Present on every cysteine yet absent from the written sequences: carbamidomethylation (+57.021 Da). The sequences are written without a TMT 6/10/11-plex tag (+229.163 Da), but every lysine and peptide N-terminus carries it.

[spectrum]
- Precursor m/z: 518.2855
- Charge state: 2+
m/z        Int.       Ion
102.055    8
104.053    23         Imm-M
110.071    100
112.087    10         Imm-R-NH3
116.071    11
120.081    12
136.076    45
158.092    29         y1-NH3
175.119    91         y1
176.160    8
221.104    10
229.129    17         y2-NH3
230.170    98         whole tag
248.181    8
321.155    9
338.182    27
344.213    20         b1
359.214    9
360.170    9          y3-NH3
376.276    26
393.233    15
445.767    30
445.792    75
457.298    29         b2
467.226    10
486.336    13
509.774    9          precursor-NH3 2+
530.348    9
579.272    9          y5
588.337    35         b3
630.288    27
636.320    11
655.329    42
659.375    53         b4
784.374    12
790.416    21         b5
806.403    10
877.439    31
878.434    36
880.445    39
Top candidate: NLMAMAR
Confidence: almost certain
Mods: only the fixed ones
Mass error: -0.3 ppm
Matched intensity: 42%
Bonds covered: 6 of 6
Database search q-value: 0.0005
From protein: Synaptic vesicle membrane protein VAT-1 homolog (Vat1, Q3MIE4)
Location: 308-314
Taxon: Rattus norvegicus
Observed mass: 1034.556 Da
Order not fixed by the main ion series: none

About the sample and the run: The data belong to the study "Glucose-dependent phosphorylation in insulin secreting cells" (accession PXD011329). The sample derives from Rattus norvegicus. The study asks how glucose stimulation changes protein phosphorylation and kinase activity over time in insulin-secreting rat beta-cells. INS-1E cells were exposed to high glucose (16.7 mM) or kept at low glucose (2.5 mM) for 5, 30 and 60 min. Samples were TMT10plex-multiplexed, so each run holds several conditions, and both phospho-enriched and non-enriched fractions were analysed. Experimental condition: strain: INS-1E; material: cell lysate; medium: Krebs-Ringer bicarbonate HEPES buffer; multiplexed conditions: high glucose 16.7 mM and low glucose 2.5 mM at 5, 30 and 60 min. Proteins were proteolysed with trypsin. Acquisition instrument: LTQ Orbitrap Elite.